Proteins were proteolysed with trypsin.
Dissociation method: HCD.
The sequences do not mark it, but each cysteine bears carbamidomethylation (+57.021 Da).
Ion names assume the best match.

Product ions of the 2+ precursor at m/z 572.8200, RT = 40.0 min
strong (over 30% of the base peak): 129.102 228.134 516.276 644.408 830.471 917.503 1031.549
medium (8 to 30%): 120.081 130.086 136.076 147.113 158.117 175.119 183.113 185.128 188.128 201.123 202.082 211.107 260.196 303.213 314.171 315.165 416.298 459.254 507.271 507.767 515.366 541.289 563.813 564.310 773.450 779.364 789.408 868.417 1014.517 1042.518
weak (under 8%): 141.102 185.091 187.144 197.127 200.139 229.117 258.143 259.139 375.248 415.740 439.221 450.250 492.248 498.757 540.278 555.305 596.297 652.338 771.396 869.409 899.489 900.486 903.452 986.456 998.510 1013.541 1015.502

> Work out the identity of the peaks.
m/z 147.113: y1
m/z 303.213: y2
m/z 416.298: y3
m/z 515.366: y4
m/z 644.408: y5
m/z 773.450: y6
m/z 830.471: y7
m/z 415.740: y7^2
m/z 917.503: y8
m/z 459.254: y8^2
m/z 1031.549: y9
m/z 516.276: y9^2
m/z 228.134: b2
m/z 315.165: b3
m/z 129.102: y1-18
m/z 130.086: y1-17
m/z 899.489: y8-18
m/z 900.486: y8-17
m/z 450.250: y8-18^2
m/z 1013.541: y9-18
m/z 1014.517: y9-17
m/z 507.271: y9-18^2
m/z 507.767: y9-17^2
m/z 211.107: b2-17
m/z 200.139: a2
m/z 563.813: precursor-18^2
m/z 564.310: precursor-17^2
m/z 201.123: internal EV-28
m/z 202.082: internal NS
m/z 229.117: internal EV

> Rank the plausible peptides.
INSGEEVLRK - 99%

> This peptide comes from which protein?
52 kDa repressor of the inhibitor of the protein kinase (THAP12, O43422), residues 209 to 218.